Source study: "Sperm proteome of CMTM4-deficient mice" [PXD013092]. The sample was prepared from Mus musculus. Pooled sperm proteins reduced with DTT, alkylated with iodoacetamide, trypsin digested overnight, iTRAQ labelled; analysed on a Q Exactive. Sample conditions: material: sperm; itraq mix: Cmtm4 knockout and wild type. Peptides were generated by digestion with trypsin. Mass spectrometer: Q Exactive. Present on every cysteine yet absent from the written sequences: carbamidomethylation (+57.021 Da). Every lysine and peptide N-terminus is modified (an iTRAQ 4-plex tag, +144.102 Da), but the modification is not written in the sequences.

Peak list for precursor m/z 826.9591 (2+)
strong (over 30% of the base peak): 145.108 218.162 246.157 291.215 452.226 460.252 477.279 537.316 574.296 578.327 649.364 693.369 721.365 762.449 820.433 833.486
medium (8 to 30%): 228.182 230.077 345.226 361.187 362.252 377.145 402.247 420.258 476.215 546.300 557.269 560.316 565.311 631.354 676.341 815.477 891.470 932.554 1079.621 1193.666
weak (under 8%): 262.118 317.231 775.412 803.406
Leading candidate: TVDNFVALATGEK (confidence 99%)
Modified residues: only the fixed ones; Monoisotopic mass: 1651.9025 Da; Share of listed intensity explained: 87%; Cleavages seen: 12 of 12; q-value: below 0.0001; Organism: Mus musculus; Measured neutral mass: 1651.904 Da
Peak labels: whole tag = 145.108 | a1 = 218.162 | int. DN = 230.077 | b1 = 246.157 | int. NF = 262.118 | y1 = 291.215 | a2 = 317.231 | b2 = 345.226 | int. NFV = 361.187 | int. DNF = 377.145 | y2-H2O = 402.247 | y2 = 420.258 | b3 = 460.252 | int. VDNF = 476.215 | y3 = 477.279 | a4 = 546.300 | b4-NH3 = 557.269 | y4-H2O = 560.316 | b4 = 574.296 | y4 = 578.327 | y5-H2O = 631.354 | y5 = 649.364 | a5 = 693.369 | b5 = 721.365 | y6 = 762.449 | b6-NH3 = 803.406 | y7-H2O = 815.477 | b6 = 820.433 | y7 = 833.486 | b7 = 891.470 | y8 = 932.554 | y9 = 1079.621 | y10 = 1193.666